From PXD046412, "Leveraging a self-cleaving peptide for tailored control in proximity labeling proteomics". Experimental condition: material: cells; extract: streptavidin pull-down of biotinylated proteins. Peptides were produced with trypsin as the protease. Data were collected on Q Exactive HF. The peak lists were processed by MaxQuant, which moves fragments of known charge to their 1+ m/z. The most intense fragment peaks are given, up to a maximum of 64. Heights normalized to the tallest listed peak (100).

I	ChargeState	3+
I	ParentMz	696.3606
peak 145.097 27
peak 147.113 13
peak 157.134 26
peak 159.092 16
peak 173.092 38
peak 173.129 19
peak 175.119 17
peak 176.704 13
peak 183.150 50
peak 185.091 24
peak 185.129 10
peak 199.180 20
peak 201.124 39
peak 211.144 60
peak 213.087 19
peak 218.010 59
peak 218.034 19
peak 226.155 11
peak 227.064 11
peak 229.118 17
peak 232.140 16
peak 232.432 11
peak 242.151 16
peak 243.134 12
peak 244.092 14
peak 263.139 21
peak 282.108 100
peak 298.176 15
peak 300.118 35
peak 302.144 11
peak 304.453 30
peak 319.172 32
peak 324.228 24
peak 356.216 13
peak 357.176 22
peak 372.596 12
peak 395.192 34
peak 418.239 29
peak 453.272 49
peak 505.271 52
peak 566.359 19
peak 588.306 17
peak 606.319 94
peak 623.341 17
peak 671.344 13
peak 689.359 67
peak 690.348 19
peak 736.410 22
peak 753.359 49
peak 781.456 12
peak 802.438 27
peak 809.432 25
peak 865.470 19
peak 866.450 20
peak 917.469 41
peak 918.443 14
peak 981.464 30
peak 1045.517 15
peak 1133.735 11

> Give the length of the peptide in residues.
19 amino acid residues.

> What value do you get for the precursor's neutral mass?
Result 2086.060 Da; calc: (m/z − 1.00728) × 3.

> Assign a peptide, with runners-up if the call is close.
DPSLPLLELQDIM(ox)TSVSGR [secure]

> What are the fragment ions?
175.119 is y1, 232.140 is y2, 319.172 is y3, 418.239 is y4, 505.271 is y5, 606.319 is y6, 753.359 is y7, 866.450 is y8, 981.464 is y9, 213.087 is b2, 300.118 is b3, 623.341 is b6, 736.410 is b7, 865.470 is b8, 302.144 is y3-17, 588.306 is y6-18, 689.359 is y7-64, 802.438 is y8-64, 917.469 is y9-64, 282.108 is b3-18, 395.192 is b4-18, 185.091 is a2, 690.348 is precursor-18^3+, 173.129 is SL-28 internal, 183.150 is LP-28 internal, 201.124 is SL internal, 211.144 is LP internal, 229.118 is DI internal, 242.151 is LQ internal, 243.134 is LE internal, 244.092 is QD internal, 298.176 is PSL internal, 324.228 is LPL internal, 356.216 is LLE internal, 357.176 is LQD internal, 453.272 is PLLE internal

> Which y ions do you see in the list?
y1, y2, y3, y4, y5, y6, y7, y8 and y9.

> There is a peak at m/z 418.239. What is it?
The signal at m/z 418.239 is annotated y4: the last 4 residues (VSGR), charge 1+.

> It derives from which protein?
Acetyl-CoA carboxylase 1 (ACACA, Q13085), residues 891 to 909.

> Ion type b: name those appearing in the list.
b2, b3, b6, b7 and b8.